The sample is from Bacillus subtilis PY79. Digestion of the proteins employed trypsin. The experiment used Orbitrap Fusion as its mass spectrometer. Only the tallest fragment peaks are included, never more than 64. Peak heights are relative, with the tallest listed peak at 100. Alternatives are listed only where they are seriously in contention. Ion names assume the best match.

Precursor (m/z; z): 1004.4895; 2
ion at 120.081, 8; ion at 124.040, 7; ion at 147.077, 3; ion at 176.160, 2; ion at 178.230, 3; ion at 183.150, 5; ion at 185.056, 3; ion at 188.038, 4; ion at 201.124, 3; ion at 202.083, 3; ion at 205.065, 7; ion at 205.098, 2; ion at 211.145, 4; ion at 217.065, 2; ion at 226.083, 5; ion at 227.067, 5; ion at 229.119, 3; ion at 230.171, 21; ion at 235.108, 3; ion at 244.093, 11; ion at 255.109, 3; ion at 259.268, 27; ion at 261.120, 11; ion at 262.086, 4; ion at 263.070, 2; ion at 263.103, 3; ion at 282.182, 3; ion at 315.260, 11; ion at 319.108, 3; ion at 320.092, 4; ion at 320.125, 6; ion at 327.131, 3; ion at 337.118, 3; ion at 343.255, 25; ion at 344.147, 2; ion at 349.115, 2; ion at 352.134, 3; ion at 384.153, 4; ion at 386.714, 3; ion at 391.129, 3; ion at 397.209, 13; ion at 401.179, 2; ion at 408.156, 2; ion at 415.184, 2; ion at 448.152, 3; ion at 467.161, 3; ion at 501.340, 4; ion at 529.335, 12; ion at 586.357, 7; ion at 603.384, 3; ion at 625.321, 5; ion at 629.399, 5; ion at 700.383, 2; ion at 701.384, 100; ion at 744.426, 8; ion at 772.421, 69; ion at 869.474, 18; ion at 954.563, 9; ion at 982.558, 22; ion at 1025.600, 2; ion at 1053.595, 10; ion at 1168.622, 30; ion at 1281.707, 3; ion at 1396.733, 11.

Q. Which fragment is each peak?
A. 147.077 is y1+ +Q; 261.120 is y2+ +N; 408.156 is y3+ +M[+15.9949]; 343.255 is b1+ +[+229.1629]-L; 529.335 is b2+ +W; 586.357 is b3+ +G; 701.384 is b4+ +D; 772.421 is b5+ +A; 869.474 is b6+ +P; 982.558 is b7+ +L; 1053.595 is b8+ +A; 1168.622 is b9+ +D; 1281.707 is b10+ +L; 1396.733 is b11+ +D; 244.093 is y2-NH3+; 391.129 is y3-NH3+; 401.179 is y4-CH4SO+; 448.152 is y4-NH3+; 315.260 is a1+; 501.340 is a2+; 744.426 is a5+; 954.563 is a7+; 1025.600 is a8+; 183.150 is internal PL-CO; 201.124 is internal DL-CO; 205.065 is internal GM[+15.9949]; 205.098 is internal FG; 211.145 is internal PL; 229.119 is internal DL; 235.108 is internal DF-CO; 262.086 is internal M[+15.9949]N; 263.103 is internal DF; 282.182 is internal APL; 319.108 is internal GM[+15.9949]N; 320.125 is internal DFG; 344.147 is internal DLD; 352.134 is internal FGM[+15.9949]; 397.209 is internal DAPL; 415.184 is internal ADLD; 467.161 is internal DFGM[+15.9949]; 625.321 is internal PLADLD; 120.081 is Imm-F; 230.171 is whole tag

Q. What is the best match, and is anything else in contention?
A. [+229.1629]-LWGDAPLADLDFGM[+15.9949]NQ
Confidence: very high

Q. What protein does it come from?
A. Ribosomal silencing factor RsfS (rsfS, P54457), residues 103 to 118.

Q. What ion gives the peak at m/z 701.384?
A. Assignment for m/z 701.384: b4+, i.e. the first 4 residues (LWGD), charge 1+.

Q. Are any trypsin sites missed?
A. None present.

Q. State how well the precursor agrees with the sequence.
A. That is an error of +1.7 ppm, since the calculated m/z is 1004.4878.